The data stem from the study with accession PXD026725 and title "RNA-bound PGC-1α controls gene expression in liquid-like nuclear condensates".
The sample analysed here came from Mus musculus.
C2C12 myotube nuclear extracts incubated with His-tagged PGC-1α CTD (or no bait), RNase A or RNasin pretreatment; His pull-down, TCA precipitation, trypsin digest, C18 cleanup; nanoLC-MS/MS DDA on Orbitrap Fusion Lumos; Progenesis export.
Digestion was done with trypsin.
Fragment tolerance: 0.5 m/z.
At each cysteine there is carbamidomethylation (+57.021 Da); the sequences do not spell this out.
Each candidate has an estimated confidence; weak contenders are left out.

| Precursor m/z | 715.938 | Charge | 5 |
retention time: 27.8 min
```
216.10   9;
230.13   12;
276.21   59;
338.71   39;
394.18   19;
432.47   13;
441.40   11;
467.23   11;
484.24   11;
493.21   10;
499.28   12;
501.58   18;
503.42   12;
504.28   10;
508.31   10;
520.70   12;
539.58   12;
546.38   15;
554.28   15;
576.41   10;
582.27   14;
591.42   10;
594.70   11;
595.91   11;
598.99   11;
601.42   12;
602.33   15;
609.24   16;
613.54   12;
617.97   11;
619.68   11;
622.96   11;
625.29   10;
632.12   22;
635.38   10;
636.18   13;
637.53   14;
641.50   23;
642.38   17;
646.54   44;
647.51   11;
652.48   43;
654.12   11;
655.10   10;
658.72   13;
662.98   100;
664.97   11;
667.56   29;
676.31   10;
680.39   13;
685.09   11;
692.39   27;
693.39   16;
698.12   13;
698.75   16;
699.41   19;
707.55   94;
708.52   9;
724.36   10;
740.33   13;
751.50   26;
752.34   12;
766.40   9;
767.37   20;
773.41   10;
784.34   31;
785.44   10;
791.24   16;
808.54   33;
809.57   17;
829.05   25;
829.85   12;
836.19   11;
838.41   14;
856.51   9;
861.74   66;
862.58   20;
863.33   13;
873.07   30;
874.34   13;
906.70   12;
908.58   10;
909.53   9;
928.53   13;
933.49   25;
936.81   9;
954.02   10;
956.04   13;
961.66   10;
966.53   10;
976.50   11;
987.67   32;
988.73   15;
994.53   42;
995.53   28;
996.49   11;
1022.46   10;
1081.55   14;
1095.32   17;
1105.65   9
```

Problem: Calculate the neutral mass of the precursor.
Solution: 3574.654 Da, the result of (m/z minus 1.00728) times 5.

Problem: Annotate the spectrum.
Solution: {"y2": 276.21, "y5": 676.31, "y5^2+": 338.71, "y17^2+": 808.54, "y18^2+": 873.07, "y20^2+": 987.67, "y26^3+": 861.74, "b5": 554.28, "b7": 784.34, "b8^2+": 441.40, "b9": 994.53, "b7-H2O": 766.40, "b9-H2O": 976.50, "y6-H2O or y23^3+": 773.41, "b7 M+1": 785.44, "b9 M+1": 995.53}

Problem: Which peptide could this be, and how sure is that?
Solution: TEGHEETPLPPAQSQTQEGGPAAGKASGADERDTR, 0.99

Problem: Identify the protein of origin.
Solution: Microtubule-associated protein 6 (Map6, Q7TSJ2), residues 340 to 374.